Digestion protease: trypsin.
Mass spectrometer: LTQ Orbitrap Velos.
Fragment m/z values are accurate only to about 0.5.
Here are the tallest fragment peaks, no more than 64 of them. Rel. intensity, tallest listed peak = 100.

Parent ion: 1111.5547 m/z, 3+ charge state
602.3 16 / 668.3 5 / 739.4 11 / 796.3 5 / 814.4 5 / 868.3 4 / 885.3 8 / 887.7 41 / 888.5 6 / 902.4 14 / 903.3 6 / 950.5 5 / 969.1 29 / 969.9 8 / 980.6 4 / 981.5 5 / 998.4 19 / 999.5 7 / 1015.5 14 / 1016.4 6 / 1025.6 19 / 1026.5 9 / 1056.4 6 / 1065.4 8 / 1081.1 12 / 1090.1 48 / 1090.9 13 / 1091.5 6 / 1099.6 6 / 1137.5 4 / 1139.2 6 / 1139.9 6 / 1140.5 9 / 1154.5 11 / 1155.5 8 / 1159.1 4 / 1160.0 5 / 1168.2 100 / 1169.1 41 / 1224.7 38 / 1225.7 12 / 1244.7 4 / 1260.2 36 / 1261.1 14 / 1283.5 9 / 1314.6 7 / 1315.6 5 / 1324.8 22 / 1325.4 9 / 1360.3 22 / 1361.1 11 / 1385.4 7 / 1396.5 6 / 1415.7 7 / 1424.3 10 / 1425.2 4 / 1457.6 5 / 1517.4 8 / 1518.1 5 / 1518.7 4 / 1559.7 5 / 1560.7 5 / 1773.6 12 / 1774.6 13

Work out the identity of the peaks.
602.3	y6
739.4	y7
902.4	y8
1015.5	y9
1314.6	y12
887.7	y17 2+
969.1	y18 2+
1025.6	y19 2+
1090.1	y20 2+
1168.2	y22 2+
1224.7	y23 2+
1260.2	y24 2+
1324.8	y25 2+
1360.3	y26 2+
1424.3	y27 2+
1517.4	y29 2+
814.4	b7
998.4	b9
1154.5	b11
1283.5	b12
1396.5	b13
1559.7	b14
1081.1	y20-H2O 2+
1159.1	y22-H2O 2+
668.3	b6-NH3
796.3	b7-H2O
868.3	b8-NH3
981.5	b9-NH3
1137.5	b11-NH3
903.3	y8 iso1
999.5	b9 iso1
1016.4	y9 iso1
1155.5	b11 iso1
1560.7	b14 iso1

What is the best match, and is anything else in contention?
* WLGEQAEALGVEIYPGYAAAEVLYHPDGSVK - firm

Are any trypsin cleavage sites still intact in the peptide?
No missed cleavages.

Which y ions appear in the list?
y6, y7, y8, y9, y12, y17, y18, y19, y20, y22, y23, y24, y25, y26, y27 and y29.

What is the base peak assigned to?
m/z: 1168.2 | Ion: y22 2+ | Description: the last 22 residues (GVEIYPGYAAAEVLYHPDGSVK), charge 2+